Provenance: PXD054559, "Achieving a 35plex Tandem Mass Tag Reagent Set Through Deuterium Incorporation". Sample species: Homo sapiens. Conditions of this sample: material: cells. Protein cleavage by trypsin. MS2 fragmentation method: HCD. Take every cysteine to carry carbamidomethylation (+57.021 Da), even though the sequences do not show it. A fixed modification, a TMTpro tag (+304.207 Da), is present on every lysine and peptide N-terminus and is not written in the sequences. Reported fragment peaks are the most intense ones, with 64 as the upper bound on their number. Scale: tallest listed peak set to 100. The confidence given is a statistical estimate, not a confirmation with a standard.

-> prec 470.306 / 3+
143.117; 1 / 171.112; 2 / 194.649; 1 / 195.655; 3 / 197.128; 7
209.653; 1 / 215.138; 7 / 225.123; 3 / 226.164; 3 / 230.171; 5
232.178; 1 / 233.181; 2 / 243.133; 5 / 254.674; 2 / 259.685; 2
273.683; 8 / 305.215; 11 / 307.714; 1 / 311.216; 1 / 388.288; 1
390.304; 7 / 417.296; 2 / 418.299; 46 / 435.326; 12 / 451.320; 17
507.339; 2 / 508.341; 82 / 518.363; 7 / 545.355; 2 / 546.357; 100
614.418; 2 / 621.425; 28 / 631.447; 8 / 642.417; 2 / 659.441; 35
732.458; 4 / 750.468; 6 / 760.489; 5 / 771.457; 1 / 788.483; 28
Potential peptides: {"LQIELGK": "tentative, 50%", "LQIEIGK": "tentative, 50%"}
Leucine and isoleucine cannot be told apart here.
Labelled peaks (best match):
  451.320 y1 +K
  226.164 y1++
  508.341 y2 +G
  254.674 y2++
  621.425 y3 +L
  311.216 y3++
  750.468 y4 +E
  418.299 b1 +L
  546.357 b2 +Q
  659.441 b3 +I
  788.483 b4 +E
  732.458 y4-H2O
  642.417 b3-NH3
  771.457 b4-NH3
  390.304 a1
  518.363 a2
  631.447 a3
  760.489 a4
  143.117 int. LG-CO
  171.112 int. LG
  215.138 int. IE-CO
  225.123 int. IE-H2O
  243.133 int. IE
  305.215 tag ion